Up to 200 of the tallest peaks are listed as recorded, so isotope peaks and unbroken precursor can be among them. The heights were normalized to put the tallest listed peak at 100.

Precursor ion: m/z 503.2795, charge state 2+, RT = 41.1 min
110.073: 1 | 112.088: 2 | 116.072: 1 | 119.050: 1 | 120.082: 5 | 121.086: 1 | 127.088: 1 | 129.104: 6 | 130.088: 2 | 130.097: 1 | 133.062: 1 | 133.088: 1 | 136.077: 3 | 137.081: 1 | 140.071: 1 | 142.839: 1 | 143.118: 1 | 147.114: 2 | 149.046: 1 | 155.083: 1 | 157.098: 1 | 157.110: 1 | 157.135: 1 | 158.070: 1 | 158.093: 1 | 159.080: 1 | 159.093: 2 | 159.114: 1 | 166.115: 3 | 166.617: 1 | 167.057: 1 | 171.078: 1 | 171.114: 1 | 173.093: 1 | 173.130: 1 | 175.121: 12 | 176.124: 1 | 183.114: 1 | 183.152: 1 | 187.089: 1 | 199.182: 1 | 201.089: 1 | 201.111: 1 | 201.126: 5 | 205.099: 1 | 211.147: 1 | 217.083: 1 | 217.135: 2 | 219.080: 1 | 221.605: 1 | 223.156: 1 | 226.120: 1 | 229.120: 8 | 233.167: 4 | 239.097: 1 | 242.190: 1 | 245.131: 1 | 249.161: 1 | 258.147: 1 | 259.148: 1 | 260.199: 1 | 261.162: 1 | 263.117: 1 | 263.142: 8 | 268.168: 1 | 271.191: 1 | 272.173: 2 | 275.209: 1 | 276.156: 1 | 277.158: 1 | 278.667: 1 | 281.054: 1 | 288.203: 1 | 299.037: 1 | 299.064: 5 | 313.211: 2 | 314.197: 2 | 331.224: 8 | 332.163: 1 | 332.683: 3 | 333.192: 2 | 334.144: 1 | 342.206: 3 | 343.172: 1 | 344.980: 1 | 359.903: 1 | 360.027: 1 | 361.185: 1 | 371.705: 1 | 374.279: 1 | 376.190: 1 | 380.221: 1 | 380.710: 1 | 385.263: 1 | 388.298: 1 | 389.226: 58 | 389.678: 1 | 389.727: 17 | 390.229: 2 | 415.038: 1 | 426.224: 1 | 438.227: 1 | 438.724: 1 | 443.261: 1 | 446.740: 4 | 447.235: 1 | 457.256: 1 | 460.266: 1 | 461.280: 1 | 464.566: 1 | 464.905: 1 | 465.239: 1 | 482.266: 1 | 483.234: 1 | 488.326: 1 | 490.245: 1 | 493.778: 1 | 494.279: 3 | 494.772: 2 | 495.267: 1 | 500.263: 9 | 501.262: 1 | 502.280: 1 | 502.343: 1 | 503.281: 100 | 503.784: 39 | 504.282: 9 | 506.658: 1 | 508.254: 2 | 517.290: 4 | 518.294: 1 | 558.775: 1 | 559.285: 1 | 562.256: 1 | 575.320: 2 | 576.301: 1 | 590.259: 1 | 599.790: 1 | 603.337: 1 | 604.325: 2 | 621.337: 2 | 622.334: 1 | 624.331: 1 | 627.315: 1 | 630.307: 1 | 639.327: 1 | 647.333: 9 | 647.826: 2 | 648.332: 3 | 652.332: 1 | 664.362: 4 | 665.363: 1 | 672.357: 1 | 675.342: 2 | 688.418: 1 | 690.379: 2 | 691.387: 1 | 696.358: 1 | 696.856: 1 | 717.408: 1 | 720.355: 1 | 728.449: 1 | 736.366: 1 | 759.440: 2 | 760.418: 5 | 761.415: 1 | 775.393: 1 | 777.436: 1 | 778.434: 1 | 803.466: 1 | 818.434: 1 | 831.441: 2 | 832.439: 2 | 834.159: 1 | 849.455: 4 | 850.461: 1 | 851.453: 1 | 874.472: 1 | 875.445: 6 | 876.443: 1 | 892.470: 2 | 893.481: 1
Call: LDLFGERR
Posterior probability: 99%
Matched intensity: 76% | Protein's organism: Homo sapiens | Observed mass: 1004.544 Da
Peaks accounted for: 112.09 [immonium R-NH3] | 120.08 [immonium F] | 121.09 [immonium F isotope] | 157.11 [y1-H2O] | 158.09 [y1-NH3] | 175.12 [y1] | 176.12 [y1 isotope] | 201.13 [a2] | 205.10 [FG internal] | 229.12 [b2] | 233.17 [LF-CO internal] | 261.16 [LF internal] | 313.21 [y2-H2O] | 314.20 [y2-NH3] | 331.22 [y2] | 332.68 [y5++] | 334.14 [FGE internal] | 342.21 [b3] | 376.19 [DLF internal] | 380.22 [y6-H2O++] | 380.71 [y6-NH3++] | 389.23 [y6++] | 389.73 [y6++ isotope] | 390.23 [y6++ 2nd isotope] | 438.23 [y7-NH3++] | 438.72 [y7-NH3++ isotope] | 446.74 [y7++] | 460.27 [y3] | 490.25 [FGER internal] | 494.28 [precursor-H2O++] | 494.77 [precursor-NH3++] | 500.26 [y4-NH3] | 501.26 [y4-NH3 isotope] | 503.28 [precursor++] | 503.78 [precursor++ isotope] | 504.28 [precursor++ 2nd isotope] | 517.29 [y4] | 518.29 [y4 isotope] | 647.33 [y5-NH3] | 648.33 [y5-NH3 isotope] | 664.36 [y5] | 665.36 [y5 isotope] | 675.34 [b6] | 759.44 [y6-H2O] | 760.42 [y6-NH3] | 761.42 [y6-NH3 isotope] | 831.44 [b7] | 832.44 [b7 isotope] | 875.45 [y7-NH3] | 876.44 [y7-NH3 isotope] | 892.47 [y7] | 893.48 [y7 isotope]

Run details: Sample from Homo sapiens. The peptides come from proteins digested with trypsin. The peptide ions were fragmented by HCD.